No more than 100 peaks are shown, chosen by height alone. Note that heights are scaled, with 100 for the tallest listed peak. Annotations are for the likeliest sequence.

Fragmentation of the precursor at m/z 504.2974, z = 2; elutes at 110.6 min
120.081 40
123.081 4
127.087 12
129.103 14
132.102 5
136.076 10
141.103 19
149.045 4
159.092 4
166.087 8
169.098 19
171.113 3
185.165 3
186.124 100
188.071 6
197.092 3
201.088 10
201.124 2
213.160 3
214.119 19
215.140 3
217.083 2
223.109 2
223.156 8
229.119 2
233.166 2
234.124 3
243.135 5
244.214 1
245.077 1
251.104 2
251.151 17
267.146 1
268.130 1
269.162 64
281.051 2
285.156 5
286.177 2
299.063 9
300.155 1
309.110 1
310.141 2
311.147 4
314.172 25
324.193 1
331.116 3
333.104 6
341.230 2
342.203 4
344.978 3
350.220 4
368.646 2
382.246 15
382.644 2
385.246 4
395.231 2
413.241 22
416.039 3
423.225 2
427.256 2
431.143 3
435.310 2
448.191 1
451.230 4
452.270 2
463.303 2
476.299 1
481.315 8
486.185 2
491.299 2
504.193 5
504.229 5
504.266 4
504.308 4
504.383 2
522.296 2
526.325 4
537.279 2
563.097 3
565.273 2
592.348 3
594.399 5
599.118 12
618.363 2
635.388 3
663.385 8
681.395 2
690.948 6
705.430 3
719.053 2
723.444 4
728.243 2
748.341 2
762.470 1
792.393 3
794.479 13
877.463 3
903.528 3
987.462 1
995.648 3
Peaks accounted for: [(132.102, "y1"), (186.124, "a2"), (197.092, "b2-NH3"), (214.119, "b2"), (251.151, "y2-H2O"), (267.146, "b3-H2O"), (268.130, "b3-NH3"), (269.162, "y2"), (285.156, "b3"), (300.155, "internal VAE"), (314.172, "internal AEI"), (324.193, "internal EIV-H2O"), (342.203, "internal EIV"), (350.220, "internal VIH"), (382.246, "y3"), (413.241, "internal VAEI"), (463.303, "y4-H2O"), (481.315, "y4"), (594.399, "y5"), (705.430, "y6-H2O"), (723.444, "y6"), (794.479, "y7")]
Best candidate: NVAEIVIHI
Estimated confidence: 0.99
Modified residues: none
Theoretical neutral mass: 1006.5811 Da
Mass error: -0.9 ppm
Matched intensity: 48%
Cleavages seen: 7 of 8
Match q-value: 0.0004
Source protein: Kinetochore protein Nuf2 (NUF2, Q9BZD4)
Protein positions: 10-18
Organism: Homo sapiens
Neutral mass: 1006.580 Da

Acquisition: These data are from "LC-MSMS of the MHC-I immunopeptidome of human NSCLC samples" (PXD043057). The biological material was derived from Homo sapiens. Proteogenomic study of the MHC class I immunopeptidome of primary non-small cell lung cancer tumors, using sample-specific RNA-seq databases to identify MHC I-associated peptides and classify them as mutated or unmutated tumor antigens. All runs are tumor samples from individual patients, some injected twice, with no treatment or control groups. Sample conditions: material: lung tumor tissue; clinical group: non-small cell lung carcinoma; extract: MHC class I immunoprecipitation (W6/32), eluted peptides. The peptides were measured without protease digestion. Acquisition instrument: orbitrap.